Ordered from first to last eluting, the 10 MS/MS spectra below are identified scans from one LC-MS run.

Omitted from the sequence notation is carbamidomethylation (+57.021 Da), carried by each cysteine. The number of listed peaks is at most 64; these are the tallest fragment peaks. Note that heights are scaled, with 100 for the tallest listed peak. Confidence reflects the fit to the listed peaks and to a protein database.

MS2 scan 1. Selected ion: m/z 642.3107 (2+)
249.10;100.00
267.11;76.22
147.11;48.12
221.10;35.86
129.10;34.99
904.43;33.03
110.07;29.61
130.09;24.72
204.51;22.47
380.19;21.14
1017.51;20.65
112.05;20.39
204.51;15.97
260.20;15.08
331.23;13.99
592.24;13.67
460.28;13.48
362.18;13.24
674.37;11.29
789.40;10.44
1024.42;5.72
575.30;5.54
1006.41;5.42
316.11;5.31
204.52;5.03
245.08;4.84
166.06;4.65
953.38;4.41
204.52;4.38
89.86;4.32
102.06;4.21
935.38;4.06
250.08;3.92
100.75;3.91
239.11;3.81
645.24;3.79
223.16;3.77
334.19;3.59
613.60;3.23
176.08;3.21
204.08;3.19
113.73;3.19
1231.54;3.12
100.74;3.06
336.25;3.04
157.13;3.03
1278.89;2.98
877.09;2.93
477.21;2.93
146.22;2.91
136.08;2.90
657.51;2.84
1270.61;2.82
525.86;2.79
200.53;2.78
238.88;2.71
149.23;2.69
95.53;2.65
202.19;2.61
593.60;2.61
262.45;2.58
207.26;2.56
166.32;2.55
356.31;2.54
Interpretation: EHIDDVDEAIK
Probability: 0.99
Other possibilities: none
Mods: none | Measured neutral mass: 1282.607 Da | Residues the ladder does not order: E1-H2
Interpreted peaks: y(1) 147.11 | y(2) 260.20 | y(3) 331.23 | y(4) 460.28 | y(5) 575.30 | y(6) 674.37 | y(7) 789.40 | y(8) 904.43 | y(9) 1017.51 | b(2) 267.11 | b(3) 380.19 | b(8) 953.38 | b(9) 1024.42 | y(1)-H2O 129.10 | y(1)-NH3 130.09 | b(2)-H2O 249.10 | b(3)-H2O 362.18 | b(4)-H2O 477.21 | b(5)-H2O 592.24 | b(8)-H2O 935.38 | b(9)-H2O 1006.41 | a(1) 102.06 | a(2) 239.11 | internal DE 245.08 | internal DEA 316.11 | H immonium 110.07

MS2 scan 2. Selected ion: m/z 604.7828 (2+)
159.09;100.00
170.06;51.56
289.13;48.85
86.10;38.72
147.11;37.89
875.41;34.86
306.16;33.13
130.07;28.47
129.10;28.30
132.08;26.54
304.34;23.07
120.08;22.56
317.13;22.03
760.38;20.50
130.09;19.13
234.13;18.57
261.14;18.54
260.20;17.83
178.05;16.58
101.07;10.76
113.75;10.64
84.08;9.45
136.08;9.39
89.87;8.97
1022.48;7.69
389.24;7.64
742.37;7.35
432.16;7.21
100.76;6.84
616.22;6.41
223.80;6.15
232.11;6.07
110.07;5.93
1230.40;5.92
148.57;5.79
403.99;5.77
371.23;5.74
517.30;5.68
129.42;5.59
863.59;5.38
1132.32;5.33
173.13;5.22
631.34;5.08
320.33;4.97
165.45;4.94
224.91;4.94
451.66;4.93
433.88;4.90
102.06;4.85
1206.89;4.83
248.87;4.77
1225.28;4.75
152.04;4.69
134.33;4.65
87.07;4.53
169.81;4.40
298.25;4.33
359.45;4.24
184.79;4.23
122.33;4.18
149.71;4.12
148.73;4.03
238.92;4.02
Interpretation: WFDENGAEIK
Probability: 0.99
Other possibilities: none
Mods: none | Measured neutral mass: 1207.551 Da | Residues the ladder does not order: G6-A7
Interpreted peaks: y(1) 147.11 | y(2) 260.20 | y(3) 389.24 | y(5) 517.30 | y(6) 631.34 | y(7) 760.38 | y(8) 875.41 | y(9) 1022.48 | y(1)-H2O 129.10 | y(1)-NH3 130.09 | y(3)-H2O 371.23 | y(7)-H2O 742.37 | a(2) 306.16 | K-NH3 immonium 84.08 | L/I immonium 86.10 | E immonium 102.06 | F immonium 120.08 | W immonium 159.09

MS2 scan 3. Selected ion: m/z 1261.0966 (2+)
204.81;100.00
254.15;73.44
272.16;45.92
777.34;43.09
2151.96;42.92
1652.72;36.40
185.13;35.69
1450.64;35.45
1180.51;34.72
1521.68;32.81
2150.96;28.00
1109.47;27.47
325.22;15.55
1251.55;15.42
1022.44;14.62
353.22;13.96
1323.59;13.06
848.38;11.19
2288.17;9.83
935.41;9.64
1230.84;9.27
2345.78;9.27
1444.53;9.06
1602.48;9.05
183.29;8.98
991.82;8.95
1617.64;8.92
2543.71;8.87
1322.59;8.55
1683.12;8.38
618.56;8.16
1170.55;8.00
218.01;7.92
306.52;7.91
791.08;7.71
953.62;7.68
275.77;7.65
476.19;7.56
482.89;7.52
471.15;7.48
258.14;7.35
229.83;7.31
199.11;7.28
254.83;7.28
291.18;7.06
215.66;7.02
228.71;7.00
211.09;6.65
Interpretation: LASVPTGGAVM(ox)AGAAAASSSAGGGGGSEEK
Probability: 0.90
Other possibilities: none
Mods: oxidation on M11 | Measured neutral mass: 2520.179 Da | Residues the ladder does not order: L1-A2, P5-M11, G13-A14, G22-K30
Interpreted peaks: y(9) 777.34 | y(10) 848.38 | y(11) 935.41 | y(12) 1022.44 | y(13) 1109.47 | y(14) 1180.51 | y(15) 1251.55 | y(16) 1322.59 | y(18) 1450.64 | y(19) 1521.68 | y(26) 2150.96 | b(2) 185.13 | b(3) 272.16 | y(2)-H2O 258.14 | b(3)-H2O 254.15 | b(4)-H2O 353.22 | internal PT 199.11 | y(16) isotope 1323.59 | y(26) isotope 2151.96

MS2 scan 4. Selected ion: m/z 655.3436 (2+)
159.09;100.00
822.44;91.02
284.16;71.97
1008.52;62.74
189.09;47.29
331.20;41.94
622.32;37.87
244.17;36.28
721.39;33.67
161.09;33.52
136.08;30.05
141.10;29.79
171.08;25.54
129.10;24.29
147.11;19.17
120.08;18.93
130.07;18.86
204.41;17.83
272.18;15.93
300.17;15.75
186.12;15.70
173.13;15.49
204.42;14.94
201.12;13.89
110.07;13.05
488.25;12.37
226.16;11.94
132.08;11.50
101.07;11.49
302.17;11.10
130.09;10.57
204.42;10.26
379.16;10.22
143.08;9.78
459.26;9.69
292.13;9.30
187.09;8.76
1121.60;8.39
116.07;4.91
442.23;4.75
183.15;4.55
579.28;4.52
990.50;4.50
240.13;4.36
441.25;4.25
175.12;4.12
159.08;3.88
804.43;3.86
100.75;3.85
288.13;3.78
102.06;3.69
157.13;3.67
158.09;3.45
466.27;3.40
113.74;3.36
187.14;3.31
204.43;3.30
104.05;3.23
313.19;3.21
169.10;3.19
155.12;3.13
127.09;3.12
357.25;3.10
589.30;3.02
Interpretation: TSLWTVYQSPK
Probability: 0.99
Other possibilities: none
Mods: none | Measured neutral mass: 1308.673 Da | Residues the ladder does not order: T1-S2
Interpreted peaks: y(1) 147.11 | y(2) 244.17 | y(3) 331.20 | y(4) 459.26 | y(5) 622.32 | y(6) 721.39 | y(7) 822.44 | y(8) 1008.52 | y(9) 1121.60 | b(2) 189.09 | b(3) 302.17 | b(4) 488.25 | b(5) 589.30 | y(1)-H2O 129.10 | y(1)-NH3 130.09 | y(2)-H2O 226.16 | y(3)-H2O 313.19 | y(4)-H2O 441.25 | y(4)-NH3 442.23 | y(7)-H2O 804.43 | y(8)-H2O 990.50 | b(2)-H2O 171.08 | b(3)-H2O 284.16 | a(2) 161.09 | internal SL-CO 173.13 | internal SL 201.12 | internal LW-CO 272.18 | internal WT 288.13 | internal YQ 292.13 | internal LW 300.17 | internal YQS 379.16 | Q immonium 101.07 | Y immonium 136.08 | W immonium 159.09

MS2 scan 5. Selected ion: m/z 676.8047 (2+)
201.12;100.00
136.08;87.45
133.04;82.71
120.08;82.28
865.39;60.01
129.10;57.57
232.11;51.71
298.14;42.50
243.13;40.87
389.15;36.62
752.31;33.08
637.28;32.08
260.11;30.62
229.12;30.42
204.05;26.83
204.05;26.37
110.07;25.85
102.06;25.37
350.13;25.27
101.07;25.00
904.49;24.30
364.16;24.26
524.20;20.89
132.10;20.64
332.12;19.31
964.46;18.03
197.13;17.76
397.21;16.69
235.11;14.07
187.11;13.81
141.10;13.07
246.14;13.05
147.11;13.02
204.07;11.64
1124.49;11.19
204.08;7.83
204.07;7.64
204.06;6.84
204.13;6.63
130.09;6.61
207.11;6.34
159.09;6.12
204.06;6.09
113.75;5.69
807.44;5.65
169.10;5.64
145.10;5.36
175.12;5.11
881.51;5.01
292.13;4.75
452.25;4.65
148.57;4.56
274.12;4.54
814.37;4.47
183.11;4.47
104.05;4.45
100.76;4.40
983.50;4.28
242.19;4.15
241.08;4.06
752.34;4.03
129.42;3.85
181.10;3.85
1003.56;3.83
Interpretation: DICVLDLCCGK
Probability: 0.99
Other possibilities: none
Mods: only the fixed ones | Measured neutral mass: 1351.595 Da | Residues the ladder does not order: D1-I2
Interpreted peaks: y(1) 147.11 | y(2) 204.13 | y(3) 364.16 | y(4) 524.20 | y(5) 637.28 | y(6) 752.31 | y(7) 865.39 | y(8) 964.46 | y(9) 1124.49 | b(2) 229.12 | b(3) 389.15 | y(1)-H2O 129.10 | y(1)-NH3 130.09 | y(2)-NH3 187.11 | a(2) 201.12 | C(cam) immonium 133.04

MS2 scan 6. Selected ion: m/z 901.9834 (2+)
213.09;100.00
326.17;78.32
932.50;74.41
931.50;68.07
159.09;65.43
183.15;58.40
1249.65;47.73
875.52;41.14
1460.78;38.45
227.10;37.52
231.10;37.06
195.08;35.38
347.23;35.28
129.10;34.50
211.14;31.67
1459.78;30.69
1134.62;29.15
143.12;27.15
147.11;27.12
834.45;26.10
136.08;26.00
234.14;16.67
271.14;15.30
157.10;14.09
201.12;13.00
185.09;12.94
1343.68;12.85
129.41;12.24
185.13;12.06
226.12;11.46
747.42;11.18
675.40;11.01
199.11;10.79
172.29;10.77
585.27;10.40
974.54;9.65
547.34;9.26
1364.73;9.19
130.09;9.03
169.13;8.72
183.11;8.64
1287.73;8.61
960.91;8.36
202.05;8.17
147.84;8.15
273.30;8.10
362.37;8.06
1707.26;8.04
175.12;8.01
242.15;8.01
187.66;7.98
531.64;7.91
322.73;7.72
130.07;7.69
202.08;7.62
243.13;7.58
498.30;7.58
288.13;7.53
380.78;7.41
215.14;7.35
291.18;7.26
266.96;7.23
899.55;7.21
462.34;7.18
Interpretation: ETIPLDCVSLQTVLSK
Probability: 0.99
Other possibilities: none
Mods: only the fixed ones | Measured neutral mass: 1801.952 Da | Residues the ladder does not order: E1-T2, P4-L5, C7-V8, S9-L10, T12-V13
Interpreted peaks: y(1) 147.11 | y(2) 234.14 | y(3) 347.23 | y(5) 547.34 | y(6) 675.40 | y(8) 875.52 | y(10) 1134.62 | y(11) 1249.65 | y(13) 1459.78 | b(2) 231.10 | y(1)-H2O 129.10 | y(1)-NH3 130.09 | b(2)-H2O 213.09 | b(3)-H2O 326.17 | internal PLDCV 585.27 | y(13) isotope 1460.78

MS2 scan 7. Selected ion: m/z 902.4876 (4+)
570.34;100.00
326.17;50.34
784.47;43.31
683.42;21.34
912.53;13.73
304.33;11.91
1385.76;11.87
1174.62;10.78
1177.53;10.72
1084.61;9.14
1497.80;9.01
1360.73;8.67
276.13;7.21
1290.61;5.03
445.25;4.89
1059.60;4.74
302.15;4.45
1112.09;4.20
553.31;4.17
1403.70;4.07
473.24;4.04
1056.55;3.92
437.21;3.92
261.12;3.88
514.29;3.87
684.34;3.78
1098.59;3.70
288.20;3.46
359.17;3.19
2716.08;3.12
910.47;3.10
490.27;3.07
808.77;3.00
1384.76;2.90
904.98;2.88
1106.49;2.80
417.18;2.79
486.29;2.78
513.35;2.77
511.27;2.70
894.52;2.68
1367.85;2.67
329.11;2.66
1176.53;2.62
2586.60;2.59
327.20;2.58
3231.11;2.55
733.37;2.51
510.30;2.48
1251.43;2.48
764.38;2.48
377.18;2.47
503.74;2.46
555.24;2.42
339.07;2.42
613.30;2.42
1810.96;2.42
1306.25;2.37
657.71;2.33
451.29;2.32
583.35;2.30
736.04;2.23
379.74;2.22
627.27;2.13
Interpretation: YPIHTGLQHTVIHPVDPFGLPLDFQTLPGQLR
Probability: 0.90
Other possibilities: none
Mods: none | Measured neutral mass: 3605.921 Da | Residues the ladder does not order: Y1-P2, I3-H4, T5-Q8, H9-I12, P14-D16, P17-L20, P21-L22, P28-Q30, L31-R32
Interpreted peaks: y(2) 288.20 | y(5) 570.34 | y(6) 683.42 | y(7) 784.47 | y(8) 912.53 | y(9) 1059.60 | y(10) 1174.62 | y(12) 1384.76 | b(2) 261.12 | b(4) 511.27 | b(8) 910.47 | b(12) 1360.73 | b(13) 1497.80 | b(16) 2+ 904.98 | b(20) 2+ 1112.09 | y(5)-NH3 553.31 | y(8)-H2O 894.52 | internal FQ 276.13 | internal PFG 302.15 | internal PLD 326.17 | internal FQT-H2O 359.17 | internal FQT 377.18 | internal DPFG 417.18 | internal PLDF 473.24 | internal FQTL 490.27 | internal PVDPFG 613.30

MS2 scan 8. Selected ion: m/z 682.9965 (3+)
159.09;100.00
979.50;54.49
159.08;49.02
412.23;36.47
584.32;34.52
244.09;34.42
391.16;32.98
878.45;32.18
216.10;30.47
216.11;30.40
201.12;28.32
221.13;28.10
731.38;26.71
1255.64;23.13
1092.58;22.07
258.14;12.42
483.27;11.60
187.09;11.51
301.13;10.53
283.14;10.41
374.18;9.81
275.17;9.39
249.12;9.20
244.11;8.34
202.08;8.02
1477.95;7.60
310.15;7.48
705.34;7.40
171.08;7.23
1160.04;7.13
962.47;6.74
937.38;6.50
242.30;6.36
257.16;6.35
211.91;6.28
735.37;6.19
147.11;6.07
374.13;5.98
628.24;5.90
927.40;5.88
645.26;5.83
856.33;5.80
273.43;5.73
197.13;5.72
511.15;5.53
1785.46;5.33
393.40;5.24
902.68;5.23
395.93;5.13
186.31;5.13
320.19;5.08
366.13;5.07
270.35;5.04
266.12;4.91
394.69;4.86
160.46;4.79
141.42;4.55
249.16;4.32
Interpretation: TGGWNEFYITFFTAHQK
Probability: 0.99
Other possibilities: none
Mods: none | Measured neutral mass: 2045.968 Da | Residues the ladder does not order: T1-G2, W4-E6
Interpreted peaks: y(1) 147.11 | y(2) 275.17 | y(3) 412.23 | y(4) 483.27 | y(5) 584.32 | y(6) 731.38 | y(7) 878.45 | y(8) 979.50 | y(9) 1092.58 | y(10) 1255.64 | b(2) 159.08 | b(3) 216.10 | b(6) 645.26 | y(2)-H2O 257.16 | y(2)-NH3 258.14 | y(8)-NH3 962.47 | b(6)-NH3 628.24 | b(8)-H2O 937.38 | internal GW-CO 216.11 | internal TF-CO 221.13 | internal NE 244.09 | internal GW 244.11 | internal TF 249.12 | internal HQ 266.12 | internal WN 301.13 | internal TAH 310.15 | internal NEF 391.16 | W immonium 159.09

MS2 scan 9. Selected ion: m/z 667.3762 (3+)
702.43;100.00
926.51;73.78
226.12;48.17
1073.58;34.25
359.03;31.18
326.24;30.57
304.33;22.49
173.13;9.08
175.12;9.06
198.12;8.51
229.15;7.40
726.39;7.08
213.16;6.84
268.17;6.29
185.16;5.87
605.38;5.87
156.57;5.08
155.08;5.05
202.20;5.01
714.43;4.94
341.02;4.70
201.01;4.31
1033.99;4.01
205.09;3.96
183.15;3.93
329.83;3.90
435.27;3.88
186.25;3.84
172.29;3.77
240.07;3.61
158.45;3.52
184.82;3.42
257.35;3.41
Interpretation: SLIRPFPDFPQPGILFR
Probability: 0.90
Other possibilities: none
Mods: none | Measured neutral mass: 1999.107 Da | Residues the ladder does not order: S1-F6, P7-D8, P10-Q11, G13-I14, L15-F16
Interpreted peaks: y(1) 175.12 | y(3) 435.27 | y(5) 605.38 | y(6) 702.43 | b(6) 714.43 | b(8) 926.51 | b(9) 1073.58 | a(2) 173.13 | internal PG 155.08 | internal PQ-CO 198.12 | internal PQ 226.12 | internal PGI 268.17

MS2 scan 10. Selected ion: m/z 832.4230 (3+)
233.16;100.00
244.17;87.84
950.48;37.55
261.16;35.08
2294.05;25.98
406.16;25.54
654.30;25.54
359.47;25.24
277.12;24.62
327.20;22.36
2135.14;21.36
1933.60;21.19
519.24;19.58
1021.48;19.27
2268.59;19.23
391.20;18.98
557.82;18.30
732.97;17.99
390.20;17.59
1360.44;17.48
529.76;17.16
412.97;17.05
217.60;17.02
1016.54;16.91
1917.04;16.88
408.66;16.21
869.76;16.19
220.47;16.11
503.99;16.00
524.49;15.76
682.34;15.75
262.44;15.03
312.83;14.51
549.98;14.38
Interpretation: IFEELFPGQSHFIPYLWM(ox)PK
Probability: 0.90
Other possibilities: none
Mods: oxidation on M18 | Measured neutral mass: 2494.247 Da | Residues the ladder does not order: I1-F2, L5-I13, P14-W17, P19-K20
Interpreted peaks: y(2) 244.17 | y(3) 391.20 | y(7) 950.48 | b(2) 261.16 | b(3) 390.20 | b(4) 519.24 | y(3)-CH4SO 327.20 | a(2) 233.16 | internal FEE 406.16 | internal PGQSHF 654.30

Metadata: The proteins were cleaved with trypsin. The instrument used was Q Exactive.